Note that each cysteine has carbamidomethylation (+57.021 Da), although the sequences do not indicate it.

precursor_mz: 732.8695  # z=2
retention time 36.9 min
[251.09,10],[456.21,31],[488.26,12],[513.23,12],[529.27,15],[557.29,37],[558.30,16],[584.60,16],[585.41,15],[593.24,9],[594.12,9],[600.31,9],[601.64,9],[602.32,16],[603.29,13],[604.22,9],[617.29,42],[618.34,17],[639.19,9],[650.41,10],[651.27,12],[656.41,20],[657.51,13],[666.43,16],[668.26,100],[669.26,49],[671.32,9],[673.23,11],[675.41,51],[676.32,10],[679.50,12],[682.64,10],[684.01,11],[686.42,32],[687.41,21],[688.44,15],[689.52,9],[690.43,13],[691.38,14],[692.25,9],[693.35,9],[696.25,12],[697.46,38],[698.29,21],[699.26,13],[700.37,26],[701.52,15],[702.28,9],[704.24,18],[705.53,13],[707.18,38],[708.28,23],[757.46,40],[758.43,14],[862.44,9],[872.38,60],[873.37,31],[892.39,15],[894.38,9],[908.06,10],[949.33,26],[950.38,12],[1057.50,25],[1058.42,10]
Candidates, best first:
1. DYEGKDTVTPLAR (high, 85%)
2. DYEGKDTVTPIAR (very low, 15%)
Modified residues: none
Formula: C63H101N17O23
Error: -0.8 ppm
Cleavages seen: 7 of 12
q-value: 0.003
Precursor neutral mass: 1463.724 Da
Order not fixed by the main ion series: Y2-E3, G4-K5, P10-R13
Peak identities for the leading candidate: 251.09 is a(2), 456.21 is y(4), 529.27 is y(10)++, 557.29 is y(5), 558.30 is y(5) isotope, 593.24 is b(5), 656.41 is y(6), 675.41 is y(12)++, 757.46 is y(7), 758.43 is y(7) isotope, 872.38 is y(8), 873.37 is y(8) isotope, 1057.50 is y(10), 1058.42 is y(10) isotope

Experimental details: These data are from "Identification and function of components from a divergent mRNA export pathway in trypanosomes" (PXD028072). Species of origin: Trypanosoma cruzi Dm28c. Conditions of this sample: strain: Dm28c; genotype: wild type. Protein cleavage by trypsin. Instrument | LTQ Orbitrap XL ETD. Fragment m/z values are accurate only to about 0.5.